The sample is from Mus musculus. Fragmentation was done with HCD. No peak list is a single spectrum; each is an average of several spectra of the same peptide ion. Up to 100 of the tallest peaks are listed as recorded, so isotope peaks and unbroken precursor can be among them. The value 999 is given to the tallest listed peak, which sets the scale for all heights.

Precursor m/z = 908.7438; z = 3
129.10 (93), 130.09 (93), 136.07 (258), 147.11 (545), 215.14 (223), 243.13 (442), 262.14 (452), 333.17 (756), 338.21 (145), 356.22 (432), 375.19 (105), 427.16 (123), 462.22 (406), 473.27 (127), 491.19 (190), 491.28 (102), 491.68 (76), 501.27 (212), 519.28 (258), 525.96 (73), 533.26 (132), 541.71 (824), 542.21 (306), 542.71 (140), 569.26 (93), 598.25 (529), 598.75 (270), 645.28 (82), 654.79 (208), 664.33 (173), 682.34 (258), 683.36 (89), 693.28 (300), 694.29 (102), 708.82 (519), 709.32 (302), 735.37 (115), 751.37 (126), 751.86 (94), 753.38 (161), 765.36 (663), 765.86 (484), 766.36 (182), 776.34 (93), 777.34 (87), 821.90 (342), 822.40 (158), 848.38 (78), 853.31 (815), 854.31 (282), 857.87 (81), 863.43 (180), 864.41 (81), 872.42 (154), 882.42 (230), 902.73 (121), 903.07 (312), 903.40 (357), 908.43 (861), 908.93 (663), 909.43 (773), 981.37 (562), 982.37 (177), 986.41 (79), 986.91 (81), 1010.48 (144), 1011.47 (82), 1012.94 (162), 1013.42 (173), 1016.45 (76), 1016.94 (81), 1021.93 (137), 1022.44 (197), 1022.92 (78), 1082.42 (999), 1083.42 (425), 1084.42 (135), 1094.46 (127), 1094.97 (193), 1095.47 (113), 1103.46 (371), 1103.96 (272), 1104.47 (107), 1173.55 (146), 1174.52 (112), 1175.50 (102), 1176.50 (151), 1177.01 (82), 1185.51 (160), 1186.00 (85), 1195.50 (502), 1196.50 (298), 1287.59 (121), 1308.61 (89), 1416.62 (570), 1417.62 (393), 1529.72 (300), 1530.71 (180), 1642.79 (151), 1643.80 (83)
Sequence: ELLYYAEQYNEILTQC[+57.0215]C[+57.0215]AEADK (prob. 0.99)
Calculated monoisotopic mass: 2723.2095 Da | Intensity explained: 72% | Bonds covered: 20 of 21 | From protein: Albumin (Alb, P07724) | Species: Mus musculus | Order not fixed by the main ion series: E1-L2
Assigned peaks: 147.11 (y(1) +K); 262.14 (y(2) +D); 333.17 (y(3) +A); 462.22 (y(4) +E); 533.26 (y(5) +A); 693.28 (y(6) +C[+57.0215]); 853.31 (y(7) +C[+57.0215]); 427.16 (y(7) 2+); 981.37 (y(8) +Q); 491.19 (y(8) 2+); 1082.42 (y(9) +T); 541.71 (y(9) 2+); 1195.50 (y(10) +L); 598.25 (y(10) 2+); 654.79 (y(11) 2+ +I); 776.34 (y(13) 2+ +NE); 857.87 (y(14) 2+ +Y); 986.41 (y(16) 2+ +EQ); 1021.93 (y(17) 2+ +A); 1103.46 (y(18) 2+ +Y); 243.13 (b(2) +EL); 356.22 (b(3) +L); 519.28 (b(4) +Y); 682.34 (b(5) +Y); 753.38 (b(6) +A); 882.42 (b(7) +E); 1010.48 (b(8) +Q); 1173.55 (b(9) +Y); 1287.59 (b(10) +N); 1416.62 (b(11) +E); 1529.72 (b(12) +I); 1642.79 (b(13) +L); 129.10 (y(1)-H2O); 130.09 (y(1)-NH3); 1012.94 (y(17)-H2O 2+); 1013.42 (y(17)-NH3 2+); 1094.46 (y(18)-H2O 2+); 1176.50 (y(19)-NH3 2+); 338.21 (b(3)-H2O); 501.27 (b(4)-H2O); 664.33 (b(5)-H2O); 735.37 (b(6)-H2O); 864.41 (b(7)-H2O); 215.14 (a(2)); 491.28 (a(4)); 902.73 (prec-H2O 3+); 903.07 (prec-NH3 3+); 136.07 (imm Y); 491.68 (y(8) 2+ 13C); 542.21 (y(9) 2+ 13C); 542.71 (y(9) 2+ 13C2); 598.75 (y(10) 2+ 13C); 694.29 (y(6) 13C); 854.31 (y(7) 13C); 903.40 (prec-NH3 3+ 13C); 982.37 (y(8) 13C); 986.91 (y(16) 2+ 13C); 1011.47 (b(8) 13C); 1022.44 (y(17) 2+ 13C); 1083.42 (y(9) 13C); 1084.42 (y(9) 13C2); 1094.97 (y(18)-H2O 2+ 13C); 1095.47 (y(18)-H2O 2+ 13C2); 1103.96 (y(18) 2+ 13C); 1104.47 (y(18) 2+ 13C2); 1177.01 (y(19)-NH3 2+ 13C); 1196.50 (y(10) 13C); 1417.62 (b(11) 13C); 1530.71 (b(12) 13C); 1643.80 (b(13) 13C)